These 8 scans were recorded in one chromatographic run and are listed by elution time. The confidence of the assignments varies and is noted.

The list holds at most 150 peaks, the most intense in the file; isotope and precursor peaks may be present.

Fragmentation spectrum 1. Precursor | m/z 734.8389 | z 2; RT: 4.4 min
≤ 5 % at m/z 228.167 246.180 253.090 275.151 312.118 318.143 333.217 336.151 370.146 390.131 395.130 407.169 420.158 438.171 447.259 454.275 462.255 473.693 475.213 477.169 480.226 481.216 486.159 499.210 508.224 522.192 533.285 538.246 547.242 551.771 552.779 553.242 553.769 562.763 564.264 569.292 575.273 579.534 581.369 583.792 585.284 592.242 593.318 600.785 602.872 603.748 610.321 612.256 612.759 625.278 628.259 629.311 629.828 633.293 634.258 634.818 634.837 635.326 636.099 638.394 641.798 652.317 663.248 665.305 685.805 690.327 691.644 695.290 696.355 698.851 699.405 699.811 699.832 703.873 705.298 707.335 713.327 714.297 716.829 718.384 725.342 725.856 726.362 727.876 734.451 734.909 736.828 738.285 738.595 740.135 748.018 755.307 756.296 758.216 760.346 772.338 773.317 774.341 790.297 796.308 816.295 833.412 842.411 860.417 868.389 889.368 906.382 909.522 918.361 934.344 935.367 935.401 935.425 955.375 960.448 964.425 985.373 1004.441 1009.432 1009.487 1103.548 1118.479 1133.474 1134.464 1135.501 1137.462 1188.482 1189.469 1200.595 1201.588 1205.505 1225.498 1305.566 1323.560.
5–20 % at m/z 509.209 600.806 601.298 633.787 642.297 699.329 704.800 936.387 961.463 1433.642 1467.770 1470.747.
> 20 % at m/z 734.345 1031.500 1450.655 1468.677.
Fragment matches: y2 +VK at 246.180, y3 +S at 333.217, y4 +E at 462.255, y5 +A at 533.285, y6 +Y at 696.355, y9 +ATY at 1031.500, y11++ +N(deam)H at 642.297, b4 at 438.171, b5 +A at 509.209, b7 +TY at 773.317, b8 +Y at 936.387, b11++ +AES at 612.256, y11-H2O++ at 633.293, y11-NH3++ at 633.787, b4-H2O at 420.158, b6-H2O at 592.242, b7-H2O at 755.307, b7-NH3 at 756.296, b8-H2O at 918.361, a5 at 481.216, b11++ isotope at 612.759
Plausible peptides: {"ANN(deam)HATYYAESVK": "moderate", "AN(deam)NHATYYAESVK": "very weak"}
Same sequence; the site is what is uncertain.

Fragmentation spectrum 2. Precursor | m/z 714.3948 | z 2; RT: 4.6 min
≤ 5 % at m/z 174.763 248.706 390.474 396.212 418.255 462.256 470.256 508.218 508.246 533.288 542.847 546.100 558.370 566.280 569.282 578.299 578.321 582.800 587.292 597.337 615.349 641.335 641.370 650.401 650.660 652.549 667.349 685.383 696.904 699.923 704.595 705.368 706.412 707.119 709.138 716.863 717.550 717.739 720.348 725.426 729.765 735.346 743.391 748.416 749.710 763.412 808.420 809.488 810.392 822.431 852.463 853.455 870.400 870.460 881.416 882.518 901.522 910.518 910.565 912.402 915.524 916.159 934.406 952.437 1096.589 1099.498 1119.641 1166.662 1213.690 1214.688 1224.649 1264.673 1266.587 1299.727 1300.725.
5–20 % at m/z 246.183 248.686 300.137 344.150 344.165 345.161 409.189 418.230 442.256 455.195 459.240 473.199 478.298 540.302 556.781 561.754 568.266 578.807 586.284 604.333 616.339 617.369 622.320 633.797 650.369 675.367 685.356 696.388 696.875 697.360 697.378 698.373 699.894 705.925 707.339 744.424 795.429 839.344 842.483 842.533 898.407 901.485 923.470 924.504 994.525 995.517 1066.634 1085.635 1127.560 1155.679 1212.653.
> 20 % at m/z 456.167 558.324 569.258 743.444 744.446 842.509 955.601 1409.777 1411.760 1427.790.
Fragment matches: y2 +VK at 246.183, y6 at 558.324, y7 +K(cam) at 743.444, y8 +V at 842.509, y9 +L at 955.601, y9++ at 478.298, y11 +AE at 1155.679, y13 +SG at 1299.727, y13++ at 650.369, b4 at 344.150, b5 +E at 473.199, b6 +L at 586.284, b7 +V at 685.356, b8 +K(cam) at 870.460, b13++ at 641.335, y7-H2O at 725.426, y10-H2O at 1066.634, y13-H2O++ at 641.370, b5-H2O at 455.195, b5-NH3 at 456.167, b6-H2O at 568.266, b6-NH3 at 569.258, b7-H2O at 667.349, b8-H2O at 852.463, b8-NH3 at 853.455, b12-H2O++ at 582.800, b13-NH3 at 1264.673, precursor at 1427.790, y13 isotope at 1300.725
Plausible peptides: {"QSGAELVK(cam)PGASVK": "strong"}

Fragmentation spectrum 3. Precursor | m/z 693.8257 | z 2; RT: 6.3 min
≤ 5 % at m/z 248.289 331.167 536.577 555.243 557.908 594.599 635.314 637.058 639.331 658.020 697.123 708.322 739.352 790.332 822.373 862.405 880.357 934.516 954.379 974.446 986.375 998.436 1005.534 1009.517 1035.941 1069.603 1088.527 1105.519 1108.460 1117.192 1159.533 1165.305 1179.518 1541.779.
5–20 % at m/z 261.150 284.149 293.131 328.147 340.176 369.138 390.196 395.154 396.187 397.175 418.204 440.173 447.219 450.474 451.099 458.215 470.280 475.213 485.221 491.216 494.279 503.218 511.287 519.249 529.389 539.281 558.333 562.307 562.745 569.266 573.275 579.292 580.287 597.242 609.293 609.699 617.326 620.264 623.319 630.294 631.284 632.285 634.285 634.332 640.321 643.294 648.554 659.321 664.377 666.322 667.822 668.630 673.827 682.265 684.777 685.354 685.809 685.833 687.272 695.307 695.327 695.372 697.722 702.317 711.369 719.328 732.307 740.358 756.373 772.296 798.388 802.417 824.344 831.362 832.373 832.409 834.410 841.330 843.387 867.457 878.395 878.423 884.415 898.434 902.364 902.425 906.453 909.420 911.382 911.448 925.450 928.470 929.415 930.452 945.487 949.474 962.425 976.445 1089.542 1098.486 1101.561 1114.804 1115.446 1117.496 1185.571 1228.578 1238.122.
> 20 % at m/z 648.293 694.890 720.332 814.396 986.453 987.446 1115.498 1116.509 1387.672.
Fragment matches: y3 +ENR at 418.204, y4 +T at 519.249, y5 +E at 648.293, y6 +A at 719.328, y7 +L at 832.409, y9 +GN(-nh3) at 986.453, y10 +E at 1115.498, y11 +L at 1228.578, b6 at 555.243, b8 +LA at 739.352, b11 +ETE at 1098.486, y7-H2O at 814.396, y9-NH3++ at 485.221, a8 at 711.369, y10 isotope at 1116.509
Plausible peptides: {"ASLEGN(-nh3)LAETENR": "moderate"}

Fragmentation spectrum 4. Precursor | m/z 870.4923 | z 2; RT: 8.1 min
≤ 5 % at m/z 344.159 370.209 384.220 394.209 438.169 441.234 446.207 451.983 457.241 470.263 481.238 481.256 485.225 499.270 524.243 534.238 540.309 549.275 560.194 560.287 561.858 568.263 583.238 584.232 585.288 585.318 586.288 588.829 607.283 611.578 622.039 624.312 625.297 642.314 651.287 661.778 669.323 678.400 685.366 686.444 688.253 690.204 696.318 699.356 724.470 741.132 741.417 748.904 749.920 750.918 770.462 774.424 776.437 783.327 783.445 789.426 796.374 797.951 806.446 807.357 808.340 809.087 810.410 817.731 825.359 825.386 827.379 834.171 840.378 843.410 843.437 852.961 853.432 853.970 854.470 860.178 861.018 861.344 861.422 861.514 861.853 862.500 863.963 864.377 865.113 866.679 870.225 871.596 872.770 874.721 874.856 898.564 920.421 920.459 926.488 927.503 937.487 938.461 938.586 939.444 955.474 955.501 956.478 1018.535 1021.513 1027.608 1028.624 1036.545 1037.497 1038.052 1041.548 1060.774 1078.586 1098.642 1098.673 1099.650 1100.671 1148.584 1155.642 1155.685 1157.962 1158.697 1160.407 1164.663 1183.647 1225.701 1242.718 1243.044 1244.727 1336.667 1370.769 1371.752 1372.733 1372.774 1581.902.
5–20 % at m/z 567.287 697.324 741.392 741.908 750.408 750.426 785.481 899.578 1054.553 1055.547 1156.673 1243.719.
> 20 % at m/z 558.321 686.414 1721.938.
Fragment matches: y6 at 558.321, y7 +K at 686.414, y8 +V at 785.481, y9 +L at 898.564, y10 +E at 1027.608, y11 +A at 1098.642, y12 +G at 1155.685, y13 +S at 1242.718, y14 +Q at 1370.769, y15++ +Q at 749.920, y16++ +L at 806.446, b3 +QLQ at 370.209, b5 +QS at 585.288, b6 +G at 642.314, b9 +AEL at 955.474, b10 +V at 1054.553, y6-H2O at 540.309, y15-NH3++ at 741.392, y16-NH3++ at 797.951, b4-NH3 at 481.238, b5-H2O at 567.287, b5-NH3 at 568.263, b6-H2O at 624.312, b6-NH3 at 625.297, b7-NH3 at 696.318, b8-NH3 at 825.386, b9-H2O at 937.487, b9-NH3 at 938.461, b10-H2O at 1036.545, internal LQQS at 457.241, b10 isotope at 1055.547
Plausible peptides: {"QLQQSGAELVKPGASVK": "strong"}

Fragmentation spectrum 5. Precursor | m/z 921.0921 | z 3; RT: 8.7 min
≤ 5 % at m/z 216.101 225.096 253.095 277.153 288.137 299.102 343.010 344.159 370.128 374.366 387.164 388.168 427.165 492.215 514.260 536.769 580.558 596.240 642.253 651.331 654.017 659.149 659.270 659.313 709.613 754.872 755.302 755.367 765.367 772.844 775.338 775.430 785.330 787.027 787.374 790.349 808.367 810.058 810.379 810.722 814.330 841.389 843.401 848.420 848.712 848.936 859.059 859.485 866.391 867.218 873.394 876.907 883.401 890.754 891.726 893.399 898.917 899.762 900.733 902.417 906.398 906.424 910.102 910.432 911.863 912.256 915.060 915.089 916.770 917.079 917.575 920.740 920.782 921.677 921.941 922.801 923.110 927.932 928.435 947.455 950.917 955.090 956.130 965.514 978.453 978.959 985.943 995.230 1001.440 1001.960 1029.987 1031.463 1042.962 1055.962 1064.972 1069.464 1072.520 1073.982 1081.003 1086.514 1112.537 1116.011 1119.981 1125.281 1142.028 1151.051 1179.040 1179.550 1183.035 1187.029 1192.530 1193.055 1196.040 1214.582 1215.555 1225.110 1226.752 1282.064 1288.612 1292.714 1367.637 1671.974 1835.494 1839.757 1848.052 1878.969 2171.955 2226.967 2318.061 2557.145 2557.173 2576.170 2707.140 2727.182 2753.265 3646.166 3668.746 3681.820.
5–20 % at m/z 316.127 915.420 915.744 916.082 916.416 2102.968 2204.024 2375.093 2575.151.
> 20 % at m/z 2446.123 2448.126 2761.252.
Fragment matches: y4 at 514.260, y6 +NH at 765.367, y7 +H at 902.417, y9 +GL at 1072.520, y9++ at 536.769, y18++ at 1073.982, y20 +GN at 2318.061, y21 +Q at 2446.123, y22 +Q(deam) at 2575.151, y22+++ at 859.059, b2 +WQ(deam) at 316.127, b18++ at 1055.962, y22-H2O at 2557.173, b2-NH3 at 299.102, b3-NH3 at 427.165, a2 at 288.137, precursor-H2O+++ at 915.089, precursor at 2761.252, precursor-H2O+++ isotope at 915.420, y22 isotope at 2576.170
Plausible peptides: {"WQ(deam)QGNTFTC(cam)SVLHEGLHNHHTEK": "very weak", "WQQGNTFTC(cam)SVLHEGLHNHHTEK selected as M+1": "very weak"}
The 1 Da shift has two readings: isotope or deamidation.

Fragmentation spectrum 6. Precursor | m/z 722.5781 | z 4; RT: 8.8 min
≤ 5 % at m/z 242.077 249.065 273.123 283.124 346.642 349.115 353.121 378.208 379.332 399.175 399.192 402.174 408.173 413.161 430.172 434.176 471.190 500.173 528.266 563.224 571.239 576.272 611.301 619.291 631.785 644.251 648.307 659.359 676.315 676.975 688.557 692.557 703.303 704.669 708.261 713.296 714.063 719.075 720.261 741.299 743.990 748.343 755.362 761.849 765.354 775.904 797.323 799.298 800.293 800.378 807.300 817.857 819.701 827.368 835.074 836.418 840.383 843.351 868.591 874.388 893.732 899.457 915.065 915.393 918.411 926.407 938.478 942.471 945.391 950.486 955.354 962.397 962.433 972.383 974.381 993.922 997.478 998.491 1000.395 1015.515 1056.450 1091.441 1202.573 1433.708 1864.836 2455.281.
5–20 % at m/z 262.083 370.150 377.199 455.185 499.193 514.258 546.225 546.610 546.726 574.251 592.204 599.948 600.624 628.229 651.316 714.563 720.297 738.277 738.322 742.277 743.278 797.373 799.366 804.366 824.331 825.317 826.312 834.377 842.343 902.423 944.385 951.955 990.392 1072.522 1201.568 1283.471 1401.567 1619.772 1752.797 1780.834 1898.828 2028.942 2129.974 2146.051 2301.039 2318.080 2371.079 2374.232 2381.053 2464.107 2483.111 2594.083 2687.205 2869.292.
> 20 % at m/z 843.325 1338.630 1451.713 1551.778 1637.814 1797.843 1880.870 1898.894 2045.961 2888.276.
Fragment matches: y3 +TEK at 377.199, y4 +H at 514.258, y5 +H at 651.316, y7 +HN at 902.423, y8 +L at 1015.515, y9 +G at 1072.522, y10 +E at 1201.568, y11 +H at 1338.630, y12 +L at 1451.713, y14 +SV at 1637.814, y14+++ at 546.610, y15 +C(cam) at 1797.843, y15+++ at 599.948, y16 +T at 1898.894, y17 +F at 2045.961, y20 +GNT at 2318.080, b3 +S(-h2o)NW at 370.150, b4 +E at 499.193, b7 +AGN at 741.299, b8 +T at 842.343, y6-NH3 at 748.343, y12-H2O at 1433.708, y16-H2O at 1880.870, y17-NH3 at 2028.942, y18-NH3 at 2129.974, y20-NH3 at 2301.039, y21-H2O at 2371.079, y23-NH3 at 2687.205, b3-NH3 at 353.121, b8-H2O at 824.331, b8-NH3 at 825.317, b9-NH3 at 972.383, a7 at 713.296, internal TC(cam) at 262.083, internal TC(cam)S at 349.115, internal NWE at 430.172, b8 isotope at 843.351, y10 isotope at 1202.573
Plausible peptides: {"S(-h2o)NWEAGNTFTC(cam)SVLHEGLHNHHTEK": "weak", "SNWEAGNT(-h2o)FTC(cam)SVLHEGLHNHHTEK": "very weak"}
Same sequence; the site is what is uncertain.

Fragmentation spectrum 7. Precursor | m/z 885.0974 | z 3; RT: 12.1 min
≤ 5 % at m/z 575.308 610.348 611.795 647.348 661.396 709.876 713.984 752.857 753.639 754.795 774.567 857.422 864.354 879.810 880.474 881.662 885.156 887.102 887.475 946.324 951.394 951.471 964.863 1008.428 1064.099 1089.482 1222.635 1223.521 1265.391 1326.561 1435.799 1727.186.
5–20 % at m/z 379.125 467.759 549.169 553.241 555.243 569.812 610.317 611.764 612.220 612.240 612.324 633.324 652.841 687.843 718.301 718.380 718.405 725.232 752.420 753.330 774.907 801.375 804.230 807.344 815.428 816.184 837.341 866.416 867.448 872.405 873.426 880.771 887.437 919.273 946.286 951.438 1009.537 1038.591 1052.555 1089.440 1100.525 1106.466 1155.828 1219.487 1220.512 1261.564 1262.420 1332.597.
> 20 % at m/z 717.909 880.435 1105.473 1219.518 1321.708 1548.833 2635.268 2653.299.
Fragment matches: y7 at 807.344, y9 +SG at 951.394, y10 +G at 1008.428, y11 +P at 1105.473, y11++ at 553.241, y12 +N at 1219.518, y13 +I at 1332.597, y16++ +IGV at 801.375, b11 at 1222.635, b12 +V at 1321.708, b14 +IN at 1548.833, b14++ at 774.907, b12-NH3++ at 652.841, y12 isotope at 1220.512
Plausible peptides: {"QRPGQGLEWIGVINPGSGGT(-h2o)NYNEK": "very weak", "QRPGQGLEWIGVINPGSGGTNYNE(-h2o)K": "very weak", "QRPGQGLEWIGVINPGS(-h2o)GGTNYNEK": "very weak"}
Same sequence; the site is what is uncertain.

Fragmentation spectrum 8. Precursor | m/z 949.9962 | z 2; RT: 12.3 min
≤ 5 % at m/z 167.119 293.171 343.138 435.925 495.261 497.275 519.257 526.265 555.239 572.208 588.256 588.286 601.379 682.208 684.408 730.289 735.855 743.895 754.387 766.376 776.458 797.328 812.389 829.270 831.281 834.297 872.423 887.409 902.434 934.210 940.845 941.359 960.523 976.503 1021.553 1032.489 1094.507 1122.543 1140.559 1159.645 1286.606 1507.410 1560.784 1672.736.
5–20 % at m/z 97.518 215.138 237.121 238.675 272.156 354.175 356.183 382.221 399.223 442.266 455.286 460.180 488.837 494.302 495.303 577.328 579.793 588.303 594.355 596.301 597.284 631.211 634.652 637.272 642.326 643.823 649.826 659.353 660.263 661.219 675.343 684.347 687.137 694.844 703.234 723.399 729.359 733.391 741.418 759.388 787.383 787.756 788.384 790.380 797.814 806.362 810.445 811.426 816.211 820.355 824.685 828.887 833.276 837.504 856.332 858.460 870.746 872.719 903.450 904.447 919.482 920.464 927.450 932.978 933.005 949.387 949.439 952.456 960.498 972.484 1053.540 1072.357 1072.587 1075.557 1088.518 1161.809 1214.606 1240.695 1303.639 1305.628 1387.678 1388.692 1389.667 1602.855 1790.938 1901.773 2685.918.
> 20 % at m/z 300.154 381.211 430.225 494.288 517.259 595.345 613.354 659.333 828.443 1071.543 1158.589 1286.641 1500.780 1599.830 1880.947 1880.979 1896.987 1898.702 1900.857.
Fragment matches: y4 at 430.225, y5 +S at 517.259, y6 +A at 588.303, y7 +A at 659.333, y8 +M at 790.380, y9 +L at 903.450, y11 +PA at 1071.543, y12 +S at 1158.589, y12++ at 579.793, y13 +Q at 1286.641, y13++ at 643.823, y14 +T at 1387.678, y15 +L at 1500.780, y16 +V at 1599.830, b2 +(cam)-EI at 300.154, b3 +V at 399.223, b5 +LT at 613.354, b6 +Q at 741.418, b7 +S at 828.443, y11-H2O at 1053.540, y12-H2O at 1140.559, b3-H2O at 381.211, b4-H2O at 494.302, b5-H2O at 595.345, b6-H2O at 723.399, b7-H2O at 810.445, b7-NH3 at 811.426, a2 at 272.156, internal LT at 215.138, internal VLTQ at 442.266, y9 isotope at 904.447, y14 isotope at 1388.692
Plausible peptides: {"(cam)-EIVLTQSPALMAASPGEK": "weak", "E(cam)IVLTQSPALMAASPGEK": "very weak"}
Same sequence; the site is what is uncertain.

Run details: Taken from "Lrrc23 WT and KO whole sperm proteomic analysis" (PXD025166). Organism of origin: Mus musculus. Conditions of this sample: material: sperm; genotype: Lrrc23 knockout; extract: urea lysate, trypsin digest. The proteins underwent trypsin digestion. Source instrument: timsTOF Pro.